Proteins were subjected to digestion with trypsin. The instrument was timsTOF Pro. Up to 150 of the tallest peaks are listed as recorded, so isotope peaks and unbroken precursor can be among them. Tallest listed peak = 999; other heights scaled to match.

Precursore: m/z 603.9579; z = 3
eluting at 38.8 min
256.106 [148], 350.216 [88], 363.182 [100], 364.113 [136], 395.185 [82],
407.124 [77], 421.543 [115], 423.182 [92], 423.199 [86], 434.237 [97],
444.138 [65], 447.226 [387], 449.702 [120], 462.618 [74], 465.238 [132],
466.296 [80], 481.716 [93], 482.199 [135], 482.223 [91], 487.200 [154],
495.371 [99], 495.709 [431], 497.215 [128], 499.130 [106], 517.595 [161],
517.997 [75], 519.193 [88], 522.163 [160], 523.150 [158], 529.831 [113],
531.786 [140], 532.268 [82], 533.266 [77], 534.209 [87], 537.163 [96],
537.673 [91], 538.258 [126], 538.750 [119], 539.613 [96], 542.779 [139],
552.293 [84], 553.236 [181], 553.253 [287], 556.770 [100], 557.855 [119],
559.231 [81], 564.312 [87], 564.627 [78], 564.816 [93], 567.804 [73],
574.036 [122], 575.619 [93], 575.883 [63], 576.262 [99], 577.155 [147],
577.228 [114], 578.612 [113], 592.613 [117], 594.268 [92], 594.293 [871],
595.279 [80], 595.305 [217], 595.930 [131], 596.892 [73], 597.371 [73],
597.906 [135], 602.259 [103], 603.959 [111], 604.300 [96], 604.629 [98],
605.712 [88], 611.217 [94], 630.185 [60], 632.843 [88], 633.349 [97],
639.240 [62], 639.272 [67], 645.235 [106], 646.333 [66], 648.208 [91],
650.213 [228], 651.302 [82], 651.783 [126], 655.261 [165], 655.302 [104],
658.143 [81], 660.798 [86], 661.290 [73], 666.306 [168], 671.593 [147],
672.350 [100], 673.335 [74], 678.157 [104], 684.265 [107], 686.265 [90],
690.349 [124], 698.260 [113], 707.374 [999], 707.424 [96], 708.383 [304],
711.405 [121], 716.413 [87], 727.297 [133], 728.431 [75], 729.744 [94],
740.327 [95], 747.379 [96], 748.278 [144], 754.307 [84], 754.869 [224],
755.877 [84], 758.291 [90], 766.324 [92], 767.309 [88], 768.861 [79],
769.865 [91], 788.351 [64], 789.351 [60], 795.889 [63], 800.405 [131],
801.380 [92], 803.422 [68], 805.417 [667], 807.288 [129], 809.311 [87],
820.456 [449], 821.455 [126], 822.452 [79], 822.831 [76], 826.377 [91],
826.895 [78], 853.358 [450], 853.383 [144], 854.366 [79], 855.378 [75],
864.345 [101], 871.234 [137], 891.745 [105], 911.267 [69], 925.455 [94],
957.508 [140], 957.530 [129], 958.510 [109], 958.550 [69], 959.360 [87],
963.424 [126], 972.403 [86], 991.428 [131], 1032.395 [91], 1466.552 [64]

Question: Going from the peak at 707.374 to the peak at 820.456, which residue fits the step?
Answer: The observed gap, 113.082, agrees with the residue mass of leucine or isoleucine (L/I), 113.084.

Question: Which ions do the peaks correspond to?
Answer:
mz,ion
447.23,y4
594.29,y5 +F
707.37,y6 +L
820.46,y7 +L
957.51,y8 +H
564.31,y10²⁺ +AV
632.84,y11²⁺ +H
690.35,y12²⁺ +D
754.87,y13²⁺ +E
853.36,b8
495.71,b9²⁺ +H
803.42,y7-NH3
795.89,y14-NH3²⁺
972.40,b9-H2O
603.96,prec³⁺
350.22,internal VHL
564.82,y10²⁺ iso1
633.35,y11²⁺ iso1
708.38,y6 iso1
821.46,y7 iso1
822.45,y7 iso2
854.37,b8 iso1
958.51,y8 iso1

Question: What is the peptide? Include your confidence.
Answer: SDVEDHAVHLLFSANR 99%

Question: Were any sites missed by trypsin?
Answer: No missed cleavages.

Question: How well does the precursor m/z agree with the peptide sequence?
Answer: Against the calculated m/z of 603.9675, the error is -15.8 ppm.

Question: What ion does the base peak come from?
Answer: The signal at m/z 707.374 corresponds to y6, namely the last 6 residues (LFSANR), charge 1+.

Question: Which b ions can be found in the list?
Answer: b8 and b9.